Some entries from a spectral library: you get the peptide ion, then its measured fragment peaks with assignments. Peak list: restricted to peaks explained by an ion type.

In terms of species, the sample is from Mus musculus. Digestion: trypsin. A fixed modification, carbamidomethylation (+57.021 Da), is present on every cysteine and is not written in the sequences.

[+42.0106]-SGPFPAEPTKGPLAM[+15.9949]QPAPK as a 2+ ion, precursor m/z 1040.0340
1008.532; I=100 [y10-NH3]
244.165; I=94 [y2]
298.140; I=68 [internal PAE]
1008.031; I=62 [precursor-CH4SO^2]
284.124; I=62 [b3]
412.254; I=55 [y4]
1351.737; I=53 [y13]
825.439; I=38 [y16^2 13C]
1287.742; I=38 [y13-CH4SO]
824.940; I=32 [y16^2]
431.191; I=31 [b4]
1025.546; I=31 [y10]
403.197; I=29 [a4]
599.282; I=27 [b6]
961.542; I=24 [y10-CH4SO]
528.247; I=23 [b5]
169.097; I=21 [internal PA]
327.201; I=19 [internal PTK]
129.102; I=18 [y1-H2O]
676.370; I=17 [y13^2]
968.516; I=15 [y9]
1648.879; I=15 [y16]
226.154; I=15 [y2-H2O]
975.512; I=12 [y19^2]
624.334; I=12 [internal PAEPTK]
413.181; I=12 [b4-H2O]
1031.524; I=11 [precursor-NH3^2]
644.370; I=11 [y13-CH4SO^2]
728.329; I=10 [b7]
542.260; I=9 [internal PFPAE]
141.102; I=9 [internal PA-CO]
147.112; I=9 [y1]
687.349; I=9 [y6]
523.286; I=8 [y5-NH3]
904.522; I=8 [y9-CH4SO]
571.284; I=8 [a6]
581.269; I=7 [b6-H2O]
155.081; I=7 [internal GP]
623.352; I=7 [y6-CH4SO]
1480.763; I=7 [y14]
1111.531; I=6 [b11]
1237.642; I=6 [y12-NH3]
Estimated confidence: almost certain, 99%

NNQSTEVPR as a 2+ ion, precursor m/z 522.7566
688.361; I=100 [y6]
272.171; I=66 [y2]
175.119; I=64 [y1]
601.331; I=49 [y5]
816.419; I=46 [y7]
229.093; I=30 [b2]
371.241; I=28 [y3]
500.283; I=23 [y4]
212.067; I=22 [b2-NH3]
340.125; I=22 [b3-NH3]
799.401; I=21 [y7-NH3]
255.146; I=19 [y2-NH3]
101.071; I=14 [Q immonium]
514.245; I=13 [precursor-NH3^2]
158.093; I=10 [y1-NH3]
399.711; I=10 [y7-H2O^2]
Estimated confidence: almost certain, 99%

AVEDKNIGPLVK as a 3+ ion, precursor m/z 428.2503
143.118; I=100 [a2]
129.102; I=59 [y1-H2O]
147.113; I=36 [y1]
513.339; I=32 [y5]
171.113; I=25 [b2]
547.813; I=22 [y10-H2O^2]
130.086; I=22 [y1-NH3]
740.468; I=17 [y7]
246.181; I=17 [y2]
626.424; I=15 [y6]
456.317; I=12 [y4]
556.820; I=9 [y10^2]
268.166; I=8 [internal IGP]
211.145; I=8 [internal PL]
657.318; I=8 [b6]
183.148; I=7 [internal PL-CO]
434.785; I=6 [y8^2]
639.311; I=6 [b6-H2O]
102.055; I=6 [E immonium]
492.295; I=5 [y9^2]
606.355; I=5 [y11^2]
155.081; I=5 [internal GP]
487.216; I=4 [internal EDKN]
310.213; I=4 [internal PLV]
244.130; I=4 [internal DK]
367.234; I=4 [internal GPLV]
Estimated confidence: almost certain, 99%

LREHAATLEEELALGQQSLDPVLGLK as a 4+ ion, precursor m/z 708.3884
640.317; I=100 [b11^2]
732.381; I=60 [b13^2]
626.423; I=59 [y6]
696.858; I=54 [b12^2]
941.566; I=34 [y9]
575.795; I=32 [b10^2]
129.102; I=25 [y1-H2O]
101.071; I=22 [Q immonium]
173.128; I=19 [internal SL-CO]
511.276; I=18 [b9^2]
147.113; I=16 [y1]
854.543; I=15 [y8]
186.087; I=15 [internal GQ]
317.220; I=13 [y3]
430.302; I=13 [y4]
201.123; I=12 [internal SL]
102.055; I=12 [E immonium]
1052.597; I=12 [y10-NH3]
169.134; I=11 [internal PV-CO]
1069.636; I=11 [y10]
215.139; I=10 [internal TL]
723.373; I=10 [b13-H2O^2]
197.128; I=10 [internal PV]
678.372; I=10 [b6]
1279.621; I=9 [b11]
130.086; I=9 [y1-NH3]
788.912; I=9 [b14^2]
390.211; I=9 [b7^2]
110.071; I=9 [H immonium]
1254.708; I=9 [y12]
892.492; I=8 [b8]
171.112; I=8 [internal LG]
Estimated confidence: almost certain, 99%